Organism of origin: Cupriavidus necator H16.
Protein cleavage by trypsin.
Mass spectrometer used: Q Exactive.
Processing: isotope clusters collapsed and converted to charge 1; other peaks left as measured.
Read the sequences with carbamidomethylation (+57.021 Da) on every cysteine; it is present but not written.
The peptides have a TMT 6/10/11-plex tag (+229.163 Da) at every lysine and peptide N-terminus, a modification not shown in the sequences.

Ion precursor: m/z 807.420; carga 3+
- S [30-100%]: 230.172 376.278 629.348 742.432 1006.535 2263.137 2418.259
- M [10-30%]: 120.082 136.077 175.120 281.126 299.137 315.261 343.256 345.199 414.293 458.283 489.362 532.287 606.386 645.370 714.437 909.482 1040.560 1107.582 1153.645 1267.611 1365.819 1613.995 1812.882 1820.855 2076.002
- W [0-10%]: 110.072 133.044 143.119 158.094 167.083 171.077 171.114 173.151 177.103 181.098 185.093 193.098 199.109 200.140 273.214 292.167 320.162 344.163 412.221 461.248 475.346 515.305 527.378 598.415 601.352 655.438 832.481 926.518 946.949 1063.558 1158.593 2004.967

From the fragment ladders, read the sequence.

The precursor at m/z 807.420, charge 3+, has a neutral mass of 2419.238 Da.

Series: y; read from: C-terminus; start: water plus a proton (19.018):
y1 175.120: +156.102 = R
y? 461.248: +286.128 = a gap that this step does not resolve
y? 532.287: +71.039 = A
y? 645.370: +113.083 = L/I
y? 909.482: +264.112 = a gap that fits T + Y (order open)
y? 1006.535: +97.053 = P
y? 1107.582: +101.047 = T
y? 1267.611: +160.029 = C(+57.02)
MH+ exceeds the last y ion by 1152.63, corresponding to a gap that this step does not resolve

b ions in order from the N-terminus, measured from a proton (1.007):
b1 345.199: +344.192 = D with the terminal +229.16
b2 458.283: +113.084 = L/I
b3 515.305: +57.022 = G
b4 629.348: +114.043 = N
b5 742.432: +113.084 = L/I
b7 926.518: +184.086 = a gap that fits P + S (order open)
b8 1040.560: +114.042 = N
b9 1153.645: +113.085 = L/I

What the steps support is DLGNL<gap 184.086>NLCTP<gap 264.112>LA<gap 286.128>R; they leave the rest open. L is written for L/I.

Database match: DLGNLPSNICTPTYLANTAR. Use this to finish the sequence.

PS accounts for the 184.086 gap (calc. 184.085).
TY accounts for the 264.112 gap (calc. 264.111).
NTA accounts for the 286.128 gap (calc. 286.128).
Total: 2419.237 Da calculated, 2419.238 Da from the precursor.

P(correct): 0.99
What each peak is: 175.120 = y_1, 461.248 = y_4, 532.287 = y_5, 645.370 = y_6, 909.482 = y_8, 1006.535 = y_9, 1107.582 = y_10, 1267.611 = y_11, 345.199 = b_1, 458.283 = b_2, 515.305 = b_3, 629.348 = b_4, 742.432 = b_5, 926.518 = b_7, 1040.560 = b_8, 1153.645 = b_9, 158.094 = y_1-NH3, 601.352 = a_4, 714.437 = a_5, 143.119 = int(LG-CO), 167.083 = int(PS-H2O), 171.114 = int(LG), 181.098 = int(TP-H2O), 185.093 = int(PS), 199.109 = int(TP), 281.126 = int(PSN-H2O), 299.137 = int(PSN), 412.221 = int(NLPS), 133.044 = immonium C(cam), 136.077 = immonium Y, 230.172 = intact tag